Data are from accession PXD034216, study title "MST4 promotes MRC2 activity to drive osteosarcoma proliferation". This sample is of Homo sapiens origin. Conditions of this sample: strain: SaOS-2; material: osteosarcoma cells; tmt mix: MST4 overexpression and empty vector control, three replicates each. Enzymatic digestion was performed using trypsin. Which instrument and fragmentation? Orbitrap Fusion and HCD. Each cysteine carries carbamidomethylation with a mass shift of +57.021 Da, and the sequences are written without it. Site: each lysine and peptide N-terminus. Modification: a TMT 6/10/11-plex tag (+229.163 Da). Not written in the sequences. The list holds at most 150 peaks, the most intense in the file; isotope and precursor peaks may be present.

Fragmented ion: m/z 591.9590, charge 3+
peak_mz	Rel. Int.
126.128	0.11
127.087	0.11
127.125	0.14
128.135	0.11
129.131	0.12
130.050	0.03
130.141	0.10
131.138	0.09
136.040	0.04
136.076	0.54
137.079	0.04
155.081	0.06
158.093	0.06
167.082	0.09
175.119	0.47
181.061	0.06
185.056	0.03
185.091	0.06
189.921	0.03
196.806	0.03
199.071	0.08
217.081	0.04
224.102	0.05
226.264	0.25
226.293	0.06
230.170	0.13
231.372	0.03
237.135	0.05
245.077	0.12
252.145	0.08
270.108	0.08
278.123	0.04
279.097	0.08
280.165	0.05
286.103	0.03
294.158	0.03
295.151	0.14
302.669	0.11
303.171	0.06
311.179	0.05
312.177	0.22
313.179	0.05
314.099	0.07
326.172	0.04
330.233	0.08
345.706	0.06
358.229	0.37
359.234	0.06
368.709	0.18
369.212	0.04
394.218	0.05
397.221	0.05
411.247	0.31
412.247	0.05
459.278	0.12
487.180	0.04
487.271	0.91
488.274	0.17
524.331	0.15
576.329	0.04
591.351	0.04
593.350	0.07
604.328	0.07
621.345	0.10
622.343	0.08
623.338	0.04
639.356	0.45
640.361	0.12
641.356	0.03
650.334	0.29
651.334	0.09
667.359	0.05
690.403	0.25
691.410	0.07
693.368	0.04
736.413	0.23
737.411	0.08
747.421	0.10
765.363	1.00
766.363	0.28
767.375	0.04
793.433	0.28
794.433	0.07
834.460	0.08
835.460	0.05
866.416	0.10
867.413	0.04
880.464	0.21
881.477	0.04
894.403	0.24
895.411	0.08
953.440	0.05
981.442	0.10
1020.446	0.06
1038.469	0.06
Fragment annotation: reporter 126.128, int. GP-CO 127.087, reporter 127.125, reporter 128.135, reporter 129.131, reporter 130.141, reporter 131.138, imm(Y) 136.076, imm(Y) iso1 137.079, int. GP 155.081, y1-NH3+ 158.093, y1+ 175.119, int. ES-H2O 199.071, int. ES 217.081, cleaved tag 230.170, int. VH 237.135, int. DE 245.077, int. GPS[Formyl] 270.108, int. YD 279.097, y2-NH3+ 295.151, y5-H2O++ 311.179, y2+ 312.177, y2+ iso1 313.179, int. PS[Formyl]I 326.172, a1+ 330.233, b1+ 358.229, b1+ iso1 359.234, y6++ 368.709, y6++ iso1 369.212, y3-NH3+ 394.218, y7++ 397.221, y3+ 411.247, y3+ iso1 412.247, a2+ 459.278, b2+ 487.271, b2+ iso1 488.274, y4+ 524.331, y5-H2O+ 621.345, y5+ 639.356, y5+ iso1 640.361, b3+ 650.334, b3+ iso1 651.334, y6+ 736.413, y6+ iso1 737.411, b4+ 765.363, b4+ iso1 766.363, y7+ 793.433, y7+ iso1 794.433, a5+ 866.416, a5+ iso1 867.413, y8+ 880.464, b5+ 894.403, b5+ iso1 895.411, a6+ 953.440, b6+ 981.442, b7-H2O+ 1020.446, b7+ 1038.469
Call: QEYDESGPS[Formyl]IVHR [0.90]
Mods: formylation on S9 | Formula: C73[13C]4H117N20[15N]O27 | Bonds covered: 12 of 12 | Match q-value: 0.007